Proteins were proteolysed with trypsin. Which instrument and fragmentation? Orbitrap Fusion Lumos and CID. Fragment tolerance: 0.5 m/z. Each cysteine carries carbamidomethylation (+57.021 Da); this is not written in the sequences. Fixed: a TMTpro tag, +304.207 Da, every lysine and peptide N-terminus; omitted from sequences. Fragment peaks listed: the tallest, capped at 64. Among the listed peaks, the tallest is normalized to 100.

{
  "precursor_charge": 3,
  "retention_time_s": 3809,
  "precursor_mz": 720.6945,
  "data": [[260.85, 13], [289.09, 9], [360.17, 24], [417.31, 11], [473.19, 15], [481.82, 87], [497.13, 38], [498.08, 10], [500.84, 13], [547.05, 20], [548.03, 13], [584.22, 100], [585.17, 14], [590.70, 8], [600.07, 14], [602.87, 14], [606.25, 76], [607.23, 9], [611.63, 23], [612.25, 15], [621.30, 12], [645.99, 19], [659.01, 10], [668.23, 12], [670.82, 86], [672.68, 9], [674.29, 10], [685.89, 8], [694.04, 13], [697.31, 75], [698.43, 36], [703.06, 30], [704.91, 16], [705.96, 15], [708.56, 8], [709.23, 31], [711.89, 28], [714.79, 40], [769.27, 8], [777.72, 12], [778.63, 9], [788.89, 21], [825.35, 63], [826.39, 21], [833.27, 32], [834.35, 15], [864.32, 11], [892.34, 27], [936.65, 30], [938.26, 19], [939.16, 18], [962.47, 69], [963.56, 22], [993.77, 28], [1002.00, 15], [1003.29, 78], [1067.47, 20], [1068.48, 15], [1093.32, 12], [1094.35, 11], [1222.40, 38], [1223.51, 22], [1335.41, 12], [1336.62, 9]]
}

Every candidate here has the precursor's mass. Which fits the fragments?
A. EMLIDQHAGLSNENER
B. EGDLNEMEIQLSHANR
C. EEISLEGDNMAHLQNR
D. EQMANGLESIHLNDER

It is B, EGDLNEMEIQLSHANR.

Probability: 0.99
Interpreted peaks:
mz,ion
584.22,y5
606.25,b3
697.31,y6
962.47,b6
825.35,y7
714.79,parent-H2O^3+
1222.40,b8
497.13,y4
698.43,y6 isotope
833.27,b5
936.65,b14^2+
360.17,y3
611.63,b8^2+
1223.51,b8 isotope
963.56,b6 isotope
788.89,b11^2+
826.39,y7 isotope
1067.47,y9
1068.48,y9 isotope
473.19,b2-H2O
834.35,b5 isotope
585.17,y5 isotope
602.87,b8-H2O^2+
600.07,y10^2+
668.23,b9^2+
1093.32,b7
777.72,y13^2+
864.32,y15^2+
498.08,y4 isotope
289.09,y2
607.23,b3 isotope